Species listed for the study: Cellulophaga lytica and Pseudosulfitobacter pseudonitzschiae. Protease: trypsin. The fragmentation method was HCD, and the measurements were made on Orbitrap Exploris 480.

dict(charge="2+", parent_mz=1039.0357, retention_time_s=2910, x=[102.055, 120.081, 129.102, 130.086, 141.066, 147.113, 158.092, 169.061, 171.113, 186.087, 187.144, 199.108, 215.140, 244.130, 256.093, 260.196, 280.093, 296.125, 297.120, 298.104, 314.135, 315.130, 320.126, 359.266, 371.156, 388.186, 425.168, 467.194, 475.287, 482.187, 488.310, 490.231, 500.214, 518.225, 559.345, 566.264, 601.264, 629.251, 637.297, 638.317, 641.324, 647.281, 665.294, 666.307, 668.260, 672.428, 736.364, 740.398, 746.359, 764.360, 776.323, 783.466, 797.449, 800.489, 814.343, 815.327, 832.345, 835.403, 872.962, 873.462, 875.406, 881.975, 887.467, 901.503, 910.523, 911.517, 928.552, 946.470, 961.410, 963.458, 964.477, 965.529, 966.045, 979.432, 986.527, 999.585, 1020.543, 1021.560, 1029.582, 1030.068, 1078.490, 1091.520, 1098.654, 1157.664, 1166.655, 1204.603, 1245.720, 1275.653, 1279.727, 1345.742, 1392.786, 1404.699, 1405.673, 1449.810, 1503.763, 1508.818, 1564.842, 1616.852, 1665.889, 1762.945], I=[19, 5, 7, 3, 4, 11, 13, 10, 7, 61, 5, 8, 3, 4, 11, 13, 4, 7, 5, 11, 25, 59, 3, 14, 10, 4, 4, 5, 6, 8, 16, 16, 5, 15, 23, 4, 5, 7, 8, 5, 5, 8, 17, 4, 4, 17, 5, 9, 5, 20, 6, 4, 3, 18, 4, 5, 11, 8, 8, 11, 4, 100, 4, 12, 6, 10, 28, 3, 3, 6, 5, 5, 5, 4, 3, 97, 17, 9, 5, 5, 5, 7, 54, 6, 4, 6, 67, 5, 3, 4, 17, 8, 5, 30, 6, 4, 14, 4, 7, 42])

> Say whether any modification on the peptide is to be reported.
No modification to report.

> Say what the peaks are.
147.113 y(1) +K; 260.196 y(2) +I; 359.266 y(3) +V; 488.310 y(4) +E; 559.345 y(5) +A; 672.428 y(6) +L; 800.489 y(7) +Q; 928.552 y(8) +Q; 999.585 y(9) +A; 1098.654 y(10) +V; 1245.720 y(11) +F; 1392.786 y(12) +F; 1449.810 y(13) +G; 1564.842 y(14) +D; 1665.889 y(15) +T; 1762.945 y(16) +P; 881.975 y(16)^2+; 186.087 b(2) +NA; 315.130 b(3) +E; 832.345 b(8); 1078.490 b(10) +FV; 129.102 y(1)-H2O; 130.086 y(1)-NH3; 783.466 y(7)-NH3; 911.517 y(8)-NH3; 872.962 y(16)-H2O^2+; 873.462 y(16)-NH3^2+; 169.061 b(2)-NH3; 297.120 b(3)-H2O; 298.104 b(3)-NH3; 668.260 b(7)-NH3; 814.343 b(8)-H2O; 815.327 b(8)-NH3; 961.410 b(9)-H2O; 158.092 a(2); 171.113 VA internal; 199.108 PT internal; 296.125 PTD-H2O internal; 314.135 PTD internal; 320.126 DGF internal; 371.156 PTDG internal; 467.194 DGFF internal; 518.225 PTDGF internal; 665.294 PTDGFF internal; 102.055 E immonium; 120.081 F immonium

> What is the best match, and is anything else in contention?
NAEPTDGFFVAQQLAEVIK
Estimated confidence: 99%

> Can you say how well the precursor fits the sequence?
Taking 1039.0337 as the calculated m/z, the error equals +2.0 ppm.

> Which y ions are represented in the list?
y1, y2, y3, y4, y5, y6, y7, y8, y9, y10, y11, y12, y13, y14, y15 and y16.